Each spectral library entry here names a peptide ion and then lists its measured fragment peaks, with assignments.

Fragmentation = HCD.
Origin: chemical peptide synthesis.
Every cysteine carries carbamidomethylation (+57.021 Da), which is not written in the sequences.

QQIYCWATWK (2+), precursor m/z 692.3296
(101.071 20.0%) = a1, (128.082 27.0%), (129.066 44.8%), (129.102 34.1%) = y1-H2O, (130.065 20.6%), (130.087 31.6%) = y1-NH3, (136.076 76.7%) = immonium Y, (146.092 35.3%),
(147.113 53.4%) = y1, (159.092 92.6%) = immonium W, (181.098 20.1%), (211.119 33.0%), (212.103 29.9%), (239.114 83.1%) = b2-H2O, (240.097 100.0%) = b2-NH3, (249.160 17.8%),
(257.125 34.4%) = b2, (260.139 24.0%) = internal TW-CO, (288.134 23.7%) = internal TW, (288.171 21.6%), (319.122 19.9%) = internal CW-CO, (324.100 42.6%) = internal YC, (325.187 38.3%), (333.191 77.7%) = y2,
(341.161 22.4%) = internal WAT-H2O, (347.117 26.3%) = internal CW, (352.198 33.3%) = b3-H2O, (353.181 49.0%) = b3-NH3, (359.170 19.6%) = internal WAT, (418.153 28.9%) = internal CWA, (434.240 75.1%) = y3, (501.196 20.6%),
(505.276 41.3%) = y4, (515.262 23.1%) = b4-H2O, (584.284 17.9%), (675.295 24.7%) = b5-H2O, (851.382 37.7%) = y6, (932.405 17.7%) = b7-H2O, (1014.444 36.2%) = y7, (1015.450 36.3%) = y7 isotope
P(correct): 0.99

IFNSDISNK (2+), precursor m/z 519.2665
(120.081 8.3%) = immonium F, (129.102 1.8%) = y1-H2O, (147.113 1.2%) = y1, (233.165 58.5%) = a2, (261.159 36.6%) = b2, (262.118 2.3%) = internal FN, (348.188 6.1%) = y3, (375.203 4.9%) = b3,
(389.191 1.6%) = y7^2+, (453.719 1.6%) = y8-H2O^2+, (454.213 1.9%) = y8-NH3^2+, (461.272 4.5%) = y4, (462.235 1.2%) = b4, (462.725 7.6%) = y8^2+, (510.262 3.6%) = precursor-H2O^2+, (510.754 7.4%) = precursor-NH3^2+,
(576.299 5.5%) = y5, (577.261 2.1%) = b5, (663.331 15.7%) = y6, (690.346 1.0%) = b6, (759.363 2.8%) = b7-H2O, (760.347 5.2%) = b7-NH3, (777.373 100.0%) = b7, (907.417 3.8%) = y8-NH3,
(924.442 31.6%) = y8
P(correct): 0.99

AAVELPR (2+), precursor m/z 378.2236
(115.087 25.3%) = a2, (136.076 3.3%), (143.082 35.8%) = b2, (143.118 5.8%) = internal AV-CO, (147.113 1.1%), (171.113 7.2%) = internal AV, (175.119 2.0%) = y1, (197.128 10.6%),
(201.123 7.4%) = internal VE-CO, (229.118 17.4%) = internal VE, (237.122 1.3%), (242.150 13.3%) = b3, (249.159 3.7%), (255.145 2.1%) = y2-NH3, (262.139 1.4%), (265.119 3.2%),
(272.171 13.8%) = y2, (277.154 5.7%), (298.181 1.6%) = y5-H2O^2+, (300.155 1.3%) = internal AVE, (307.187 64.6%) = y5^2+, (342.202 1.9%) = internal VEL, (342.705 5.5%) = y6^2+, (343.203 3.4%),
(347.696 1.4%), (371.193 4.9%) = b4, (385.255 44.5%) = y3, (490.251 2.1%), (496.291 4.2%) = y4-H2O, (497.284 1.0%), (514.298 100.0%) = y4, (591.298 2.8%),
(613.366 75.1%) = y5, (684.405 9.2%) = y6
P(correct): 0.99

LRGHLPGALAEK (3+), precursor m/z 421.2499
(129.102 4.1%) = y1-H2O, (130.086 3.0%) = y1-NH3, (147.113 5.6%) = y1, (155.081 1.5%) = internal PG, (173.128 1.4%), (218.642 5.0%), (226.118 2.9%) = internal PGA, (232.640 9.8%) = b4^2+,
(258.144 1.4%) = y2-H2O, (275.184 9.6%), (276.155 1.4%) = y2, (289.182 13.9%) = b5^2+, (311.207 1.5%), (337.708 1.9%) = b6^2+, (339.202 2.9%) = internal LPGA, (343.197 100.0%) = y7^2+,
(347.192 3.6%) = y3, (366.219 2.3%) = b7^2+, (382.244 1.7%), (399.739 2.7%) = y8^2+, (401.737 6.4%) = b8^2+, (410.239 3.8%) = internal PGALA, (436.277 3.0%) = a4, (444.283 1.5%),
(458.279 6.9%) = b9^2+, (460.276 2.7%) = y4, (464.272 67.3%) = b4, (493.798 4.2%) = b10^2+, (531.284 2.1%), (531.316 2.3%) = y5, (533.368 1.4%), (539.281 5.2%) = internal PGALAE,
(549.361 14.8%) = a5, (557.292 1.9%), (558.322 2.5%) = b11^2+, (559.794 1.5%), (577.356 47.6%) = b5, (588.335 17.1%) = y6, (667.378 1.6%) = y7-H2O, (685.387 50.7%) = y7
P(correct): 0.99

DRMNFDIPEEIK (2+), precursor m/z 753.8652
(121.703 3.0%), (129.103 9.0%) = y1-H2O, (130.086 6.7%) = y1-NH3, (147.113 24.0%) = y1, (188.542 3.8%), (227.103 3.9%) = internal PE, (242.186 2.8%) = y2-H2O, (260.197 57.5%) = y2,
(272.135 3.5%) = b2, (338.183 4.9%), (340.082 9.1%), (340.134 2.6%), (356.146 19.7%) = internal PEE, (371.229 3.5%) = y3-H2O, (389.240 12.9%) = y3, (469.229 7.3%) = internal IPEE,
(492.210 3.0%), (597.323 3.1%) = y5-H2O, (615.335 61.9%) = y5, (624.271 15.5%) = b10^2+, (664.291 4.0%) = b5, (680.813 6.8%) = b11^2+, (696.354 88.5%) = y11^2+, (725.337 2.9%),
(728.420 84.9%) = y6, (731.371 4.4%), (731.865 5.5%), (736.347 3.3%), (736.841 4.0%), (744.864 20.2%) = precursor-H2O^2+, (745.358 52.2%) = precursor-NH3^2+, (748.130 5.4%),
(748.620 3.5%), (759.671 5.2%), (779.314 100.0%) = b6, (843.447 3.8%) = y7, (892.398 68.3%) = b7, (1118.498 10.4%) = b9, (1247.537 44.4%) = b10, (1360.622 20.7%) = b11
P(correct): 0.99